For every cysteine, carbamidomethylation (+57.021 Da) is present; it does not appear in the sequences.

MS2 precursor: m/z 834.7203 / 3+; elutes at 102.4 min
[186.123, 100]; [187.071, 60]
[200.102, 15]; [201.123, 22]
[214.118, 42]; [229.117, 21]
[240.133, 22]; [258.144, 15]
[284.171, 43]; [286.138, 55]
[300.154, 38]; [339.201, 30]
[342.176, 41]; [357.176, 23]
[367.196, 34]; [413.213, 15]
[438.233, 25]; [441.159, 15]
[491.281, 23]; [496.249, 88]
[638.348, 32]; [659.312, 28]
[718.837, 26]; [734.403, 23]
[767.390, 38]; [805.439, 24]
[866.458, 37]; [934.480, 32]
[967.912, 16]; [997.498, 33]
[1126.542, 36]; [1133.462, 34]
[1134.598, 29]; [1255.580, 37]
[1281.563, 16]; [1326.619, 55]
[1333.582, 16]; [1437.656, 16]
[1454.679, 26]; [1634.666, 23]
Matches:
- EGVVAIDLAGDESLNCEAYPDHK [probable, 90%]
PTMs: only the fixed ones
Formula: C106H164N28O40S
Theoretical neutral mass: 2501.1380 Da
Explained intensity: 38%
Bonds covered: 9 of 22
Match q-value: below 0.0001
Protein match: Adenosine deaminase (ADA, A0A671UZQ4)
Order not shown by the fragments: E1-G2, V4-A9, G10-E12, S13-L14, N15-A18, H22-K23
Fragment annotation:
[186.123, 100] "?"; [187.071, 60] "b2"
[200.102, 15] "y3(2+)"; [201.123, 22] "?"
[214.118, 42] "?"; [229.117, 21] "?"
[240.133, 22] "?"; [258.144, 15] "a3"
[284.171, 43] "y2"; [286.138, 55] "b3"
[300.154, 38] "int(AID)"; [339.201, 30] "?"
[342.176, 41] "?"; [357.176, 23] "int(DLAG)"
[367.196, 34] "b4-H2O"; [413.213, 15] "?"
[438.233, 25] "b5-H2O"; [441.159, 15] "?"
[491.281, 23] "?"; [496.249, 88] "y4"
[638.348, 32] "?"; [659.312, 28] "y5"
[718.837, 26] "?"; [734.403, 23] "?"
[767.390, 38] "?"; [805.439, 24] "?"
[866.458, 37] "?"; [934.480, 32] "?"
[967.912, 16] "?"; [997.498, 33] "?"
[1126.542, 36] "?"; [1133.462, 34] "y9"
[1134.598, 29] "?"; [1255.580, 37] "?"
[1281.563, 16] "?"; [1326.619, 55] "?"
[1333.582, 16] "y11"; [1437.656, 16] "?"
[1454.679, 26] "?"; [1634.666, 23] "y14"

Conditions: The sample analysed here came from Sparus aurata. The sample: material: skin mucus; treatment: hypoxia. The proteins had been digested by trypsin. Note that the instrument was Q Exactive.